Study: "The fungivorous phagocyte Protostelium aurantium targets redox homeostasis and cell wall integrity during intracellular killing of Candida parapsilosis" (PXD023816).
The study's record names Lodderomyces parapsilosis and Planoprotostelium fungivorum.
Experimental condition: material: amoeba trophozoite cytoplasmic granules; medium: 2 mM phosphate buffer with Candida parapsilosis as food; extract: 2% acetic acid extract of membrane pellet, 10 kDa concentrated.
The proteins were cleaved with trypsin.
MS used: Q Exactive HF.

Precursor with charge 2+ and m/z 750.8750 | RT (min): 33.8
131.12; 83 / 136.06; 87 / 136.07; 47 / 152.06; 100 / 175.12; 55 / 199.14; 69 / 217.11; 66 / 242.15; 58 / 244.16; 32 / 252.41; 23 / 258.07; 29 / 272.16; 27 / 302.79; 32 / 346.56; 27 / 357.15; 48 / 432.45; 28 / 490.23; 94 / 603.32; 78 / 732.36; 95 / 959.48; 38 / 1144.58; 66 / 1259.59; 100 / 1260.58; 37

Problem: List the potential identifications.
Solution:
1. LQDGGANIEIGGNSR (99%)

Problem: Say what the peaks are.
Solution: 175.12 is y1; 242.15 is b2; 490.23 is y5; 603.32 is y6; 732.36 is y7; 959.48 is y9; 1144.58 is y12; 1259.59 is y13

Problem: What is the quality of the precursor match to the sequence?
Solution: Calc. m/z 750.8737, error +1.7 ppm.